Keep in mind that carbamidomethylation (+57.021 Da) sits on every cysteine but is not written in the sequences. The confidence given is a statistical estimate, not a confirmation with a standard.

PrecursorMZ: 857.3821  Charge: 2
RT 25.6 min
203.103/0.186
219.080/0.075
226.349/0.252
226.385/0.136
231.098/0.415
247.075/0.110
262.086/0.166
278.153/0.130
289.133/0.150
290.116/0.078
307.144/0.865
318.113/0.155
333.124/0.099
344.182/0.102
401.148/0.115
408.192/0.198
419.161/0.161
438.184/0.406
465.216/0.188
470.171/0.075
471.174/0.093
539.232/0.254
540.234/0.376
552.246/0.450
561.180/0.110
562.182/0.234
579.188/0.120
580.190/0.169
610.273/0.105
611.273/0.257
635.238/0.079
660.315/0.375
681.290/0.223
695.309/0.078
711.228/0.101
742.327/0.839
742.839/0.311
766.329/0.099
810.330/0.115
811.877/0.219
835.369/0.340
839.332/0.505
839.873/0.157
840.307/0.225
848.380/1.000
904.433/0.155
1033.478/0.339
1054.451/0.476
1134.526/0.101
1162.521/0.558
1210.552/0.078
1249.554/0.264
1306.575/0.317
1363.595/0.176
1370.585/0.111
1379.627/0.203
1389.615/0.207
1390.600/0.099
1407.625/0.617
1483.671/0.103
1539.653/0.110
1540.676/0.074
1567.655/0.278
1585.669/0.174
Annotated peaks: y2 +CK = 307.144, y3 +T = 408.192, y4 +G = 465.216, y5 +S = 552.246, y6 +E = 681.290, y7 +E = 810.330, y9 +PF = 1054.451, y10 +R = 1210.552, y11 +C = 1370.585, y12 +L = 1483.671, b2 +TE = 231.098, b3 +L = 344.182, b5 +CR = 660.315, b7 +PF = 904.433, b8 +E = 1033.478, b9 +E = 1162.521, b10 +S = 1249.554, b11 +G = 1306.575, b12 +T = 1407.625, b13 +C = 1567.655, y2-H2O = 289.133, y2-NH3 = 290.116, b12-H2O = 1389.615, b12-NH3 = 1390.600, b12-H2O++ = 695.309, a2 = 203.103, a9 = 1134.526, a12 = 1379.627, a13 = 1539.653, p-H2O++ = 848.380, int TC = 262.086
Proposed sequence: TELCRPFEESGTCK [99%]
Modifications: only the fixed ones
Formula: C70H112N20O26S2
Precursor error: -0.1 ppm
Intensity explained: 56%
Cleavages seen: 11 of 13
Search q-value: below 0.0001

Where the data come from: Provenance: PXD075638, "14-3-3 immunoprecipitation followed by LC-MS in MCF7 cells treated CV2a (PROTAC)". The biological source of the sample is Homo sapiens. Protein cleavage by trypsin. The fragmentation method was HCD, and the measurements were made on Orbitrap Exploris 480.